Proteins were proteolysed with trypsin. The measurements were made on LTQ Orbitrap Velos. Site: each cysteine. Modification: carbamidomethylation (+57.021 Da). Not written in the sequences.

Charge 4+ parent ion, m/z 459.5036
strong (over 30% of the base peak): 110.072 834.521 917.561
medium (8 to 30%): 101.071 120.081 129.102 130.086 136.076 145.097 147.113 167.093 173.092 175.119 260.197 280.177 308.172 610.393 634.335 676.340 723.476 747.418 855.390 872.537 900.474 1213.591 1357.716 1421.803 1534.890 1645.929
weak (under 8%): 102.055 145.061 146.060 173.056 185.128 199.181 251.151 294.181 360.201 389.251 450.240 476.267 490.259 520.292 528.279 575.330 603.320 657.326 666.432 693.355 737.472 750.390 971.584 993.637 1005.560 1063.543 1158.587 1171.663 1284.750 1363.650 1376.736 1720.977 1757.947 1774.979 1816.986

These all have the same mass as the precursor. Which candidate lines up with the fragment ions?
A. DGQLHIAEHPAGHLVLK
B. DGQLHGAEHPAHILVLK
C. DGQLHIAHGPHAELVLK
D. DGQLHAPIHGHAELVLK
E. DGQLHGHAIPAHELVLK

Choose A, DGQLHIAEHPAGHLVLK. How many b and y ions match? 12 for A, 7 for B, 8 for C, 7 for D and 7 for E.

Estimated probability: 99%
Ion assignments: 101.07 -> immonium Q | 102.06 -> immonium E | 110.07 -> immonium H | 129.10 -> y1-H2O | 130.09 -> y1-NH3 | 145.06 -> a2 | 147.11 -> y1 | 173.06 -> b2 | 260.20 -> y2 | 308.17 -> internal-GHL | 575.33 -> internal-PAGHLV | 666.43 -> y6 | 737.47 -> y7 | 834.52 -> y8 | 971.58 -> y9 | 1171.66 -> y11 | 1284.75 -> y12 | 1363.65 -> b13 | 1421.80 -> y13 | 1534.89 -> y14 | 1645.93 -> y15-NH3